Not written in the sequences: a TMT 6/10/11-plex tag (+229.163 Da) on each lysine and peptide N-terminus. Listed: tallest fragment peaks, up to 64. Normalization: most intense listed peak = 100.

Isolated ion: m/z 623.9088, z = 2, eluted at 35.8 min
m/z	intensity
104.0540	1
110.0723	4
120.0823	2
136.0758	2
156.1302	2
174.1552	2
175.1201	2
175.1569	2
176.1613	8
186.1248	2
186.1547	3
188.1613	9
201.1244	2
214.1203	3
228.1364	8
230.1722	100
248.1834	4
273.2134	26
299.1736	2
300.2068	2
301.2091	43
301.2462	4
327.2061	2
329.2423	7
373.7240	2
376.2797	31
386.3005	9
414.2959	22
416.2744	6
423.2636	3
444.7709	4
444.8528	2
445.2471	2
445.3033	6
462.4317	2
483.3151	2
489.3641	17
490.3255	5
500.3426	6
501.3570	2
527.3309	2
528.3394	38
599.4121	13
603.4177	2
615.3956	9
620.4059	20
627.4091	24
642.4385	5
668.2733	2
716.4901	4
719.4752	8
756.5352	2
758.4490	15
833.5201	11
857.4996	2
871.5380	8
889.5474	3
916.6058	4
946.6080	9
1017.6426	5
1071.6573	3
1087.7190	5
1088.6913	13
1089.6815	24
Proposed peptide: ALNVMLK
Estimated confidence: 0.99
Modifications: only the fixed ones; Theoretical neutral mass: 1245.7885 Da; Measured neutral mass: 1245.803 Da; Order taken from the database: none
Identified fragments: imm M (104.05) | int(NV-CO) (186.12) | int(NV) (214.12) | int(LN) (228.14) | cleaved tag (230.17) | a_1 (273.21) | b_1 (301.21) | int(LNV) (327.21) | y_1 (376.28) | a_2 (386.30) | b_2 (414.30) | y_2 (489.36) | a_3 (500.34) | b_3 (528.34) | a_4 (599.41) | p-NH3 2+ (615.40) | y_3 (620.41) | b_4 (627.41) | y_4 (719.48) | b_5 (758.45) | y_5 (833.52) | b_6 (871.54) | y_6 (946.61)

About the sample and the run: TMT-labelled peptides; LC-MS/MS with Top10 HCD, isolation window 2, stepped collision energy 45, 60 min gradient. Digestion of the proteins employed trypsin. How were the ions fragmented? By HCD.